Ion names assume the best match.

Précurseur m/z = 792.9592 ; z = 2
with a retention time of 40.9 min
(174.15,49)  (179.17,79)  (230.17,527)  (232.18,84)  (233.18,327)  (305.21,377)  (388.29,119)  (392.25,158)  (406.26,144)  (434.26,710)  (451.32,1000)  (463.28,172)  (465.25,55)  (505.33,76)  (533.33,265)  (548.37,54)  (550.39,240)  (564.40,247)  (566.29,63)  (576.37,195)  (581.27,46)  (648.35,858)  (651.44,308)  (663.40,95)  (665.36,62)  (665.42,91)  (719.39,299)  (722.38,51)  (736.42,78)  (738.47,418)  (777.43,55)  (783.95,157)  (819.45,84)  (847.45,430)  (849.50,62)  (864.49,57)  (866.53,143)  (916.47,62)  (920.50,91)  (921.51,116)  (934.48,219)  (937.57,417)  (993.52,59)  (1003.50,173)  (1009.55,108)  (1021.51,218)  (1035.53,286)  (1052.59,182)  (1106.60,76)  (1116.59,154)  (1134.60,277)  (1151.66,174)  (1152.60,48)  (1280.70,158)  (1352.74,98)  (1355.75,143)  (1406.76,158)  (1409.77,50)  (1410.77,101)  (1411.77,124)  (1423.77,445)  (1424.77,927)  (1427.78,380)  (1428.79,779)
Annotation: 451.32 (y1); 564.40 (y2); 651.44 (y3); 738.47 (y4); 866.53 (y5); 937.57 (y6); 1052.59 (y7); 1151.66 (y8); 434.26 (b1); 533.33 (b2); 648.35 (b3); 719.39 (b4); 847.45 (b5); 934.48 (b6); 1021.51 (b7); 1134.60 (b8); 849.50 (y5-NH3); 916.47 (b6-H2O); 1003.50 (b7-H2O); 1116.59 (b8-H2O); 406.26 (a1); 505.33 (a2); 819.45 (a5); 993.52 (a7); 1106.60 (a8); 783.95 (precursor-H2O^2+); 305.21 (whole tag)
Putative peptide: (+304.21)-EVDAQSSLK(+304.21) 99%
PTMs: a TMTpro tag on the N-terminus and a TMTpro tag on K9
Monoisotopic mass: 1583.9016 Da
Backbone bonds with an ion: 8 of 8
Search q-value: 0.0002
Source protein: Nesprin-1 (SYNE1, Q8NF91)
Residues: 6848-6856
Observed mass: 1583.904 Da
Residues the ladder does not order: none

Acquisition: Experimental condition: organism: Homo sapiens; influenza A virus; strain: A549; material: cells; fraction: F13. Protease used: trypsin. The fragmentation method was HCD.